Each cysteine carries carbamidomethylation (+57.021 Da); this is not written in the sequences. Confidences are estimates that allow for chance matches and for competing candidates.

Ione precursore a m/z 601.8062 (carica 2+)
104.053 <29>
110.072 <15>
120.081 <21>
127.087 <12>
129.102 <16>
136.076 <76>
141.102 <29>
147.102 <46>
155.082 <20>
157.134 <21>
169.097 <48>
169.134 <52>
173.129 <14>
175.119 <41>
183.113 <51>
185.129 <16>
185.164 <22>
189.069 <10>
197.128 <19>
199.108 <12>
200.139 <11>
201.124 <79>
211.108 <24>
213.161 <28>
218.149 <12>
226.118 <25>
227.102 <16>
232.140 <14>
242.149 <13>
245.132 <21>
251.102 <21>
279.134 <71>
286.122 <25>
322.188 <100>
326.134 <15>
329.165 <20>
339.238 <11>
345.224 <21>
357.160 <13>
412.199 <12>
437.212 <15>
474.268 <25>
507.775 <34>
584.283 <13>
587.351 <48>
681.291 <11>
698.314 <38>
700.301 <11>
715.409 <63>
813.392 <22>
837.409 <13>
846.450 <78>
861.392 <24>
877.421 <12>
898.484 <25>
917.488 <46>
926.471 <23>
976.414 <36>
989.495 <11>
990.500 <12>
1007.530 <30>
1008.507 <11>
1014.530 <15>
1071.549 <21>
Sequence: MGPAMQLELGR (secure, 99%)
Mass error: +2.6 ppm
Share of listed intensity explained: 28%
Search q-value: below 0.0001
From protein: Uncharacterized protein (CHLRE_09g400923v5, A0A2K3DF11)
Protein positions: 669-679
Taxon: Chlamydomonas reinhardtii
Neutral mass: 1201.598 Da
Order not fixed by the main ion series: M1-G2
Peak identities: 175.119 y1; 232.140 y2; 345.224 y3; 474.268 y4; 587.351 y5; 715.409 y6; 846.450 y7; 917.488 y8; 507.775 y9^2+; 189.069 b2; 286.122 b3; 357.160 b4; 329.165 a4; 226.118 GPA internal; 104.053 imm. M
Apparently also in the isolation window: EVDYNFDFR, 2+, precursor 602.77. Ions: 322.188 y2; 437.212 y3; 584.283 y4; 861.392 y6; 976.414 y7

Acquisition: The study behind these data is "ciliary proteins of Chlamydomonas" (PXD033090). The sample comes from Chlamydomonas reinhardtii. Conditions of this sample: strain: 21gr (CC-1690, mt+); genotype: wild type; material: cilia. Proteins were cut into peptides with trypsin. Instrument: Q Exactive HF (fragmentation by HCD).